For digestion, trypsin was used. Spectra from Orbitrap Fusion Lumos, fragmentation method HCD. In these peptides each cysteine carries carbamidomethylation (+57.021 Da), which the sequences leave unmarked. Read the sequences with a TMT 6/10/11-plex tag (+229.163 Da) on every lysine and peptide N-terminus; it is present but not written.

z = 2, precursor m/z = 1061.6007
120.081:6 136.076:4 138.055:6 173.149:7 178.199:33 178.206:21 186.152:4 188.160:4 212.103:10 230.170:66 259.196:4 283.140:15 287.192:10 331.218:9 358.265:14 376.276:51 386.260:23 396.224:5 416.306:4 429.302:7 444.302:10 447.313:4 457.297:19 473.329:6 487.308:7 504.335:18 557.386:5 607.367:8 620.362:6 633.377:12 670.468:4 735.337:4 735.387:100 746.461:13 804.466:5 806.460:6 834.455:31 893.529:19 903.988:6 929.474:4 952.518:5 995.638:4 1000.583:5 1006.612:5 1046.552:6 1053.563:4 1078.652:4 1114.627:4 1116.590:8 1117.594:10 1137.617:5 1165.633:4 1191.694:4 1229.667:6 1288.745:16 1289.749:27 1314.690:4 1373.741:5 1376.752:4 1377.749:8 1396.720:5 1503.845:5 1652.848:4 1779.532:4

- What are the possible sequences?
  GVAYDVPNAIFLEQK, 0.99

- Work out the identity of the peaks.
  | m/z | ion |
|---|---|
| 120.081 | imm(F) |
| 136.076 | imm(Y) |
| 212.103 | int PN |
| 230.170 | cleaved tag |
| 259.196 | a_1 |
| 283.140 | int PNA |
| 287.192 | b_1 |
| 358.265 | a_2 |
| 376.276 | y_1 |
| 386.260 | b_2 |
| 396.224 | int PNAI |
| 429.302 | a_3 |
| 457.297 | b_3 |
| 487.308 | y_2-NH3 |
| 504.335 | y_2 |
| 620.362 | b_4 |
| 633.377 | y_3 |
| 735.387 | b_5 |
| 746.461 | y_4 |
| 806.460 | a_6 |
| 834.455 | b_6 |
| 893.529 | y_5 |
| 1006.612 | y_6 |
| 1116.590 | b_9 |
| 1117.594 | b_9 iso1 |
| 1191.694 | y_8 |
| 1229.667 | b_10 |
| 1288.745 | y_9 |
| 1376.752 | b_11 |

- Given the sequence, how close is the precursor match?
  Compared with the calculated m/z (1061.6011), the error amounts to -0.3 ppm.

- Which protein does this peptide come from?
  Lanosterol 14-alpha demethylase (Cyp51a1, Q8K0C4), residues 142 to 156.

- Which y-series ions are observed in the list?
  y1, y2, y3, y4, y5, y6, y8 and y9.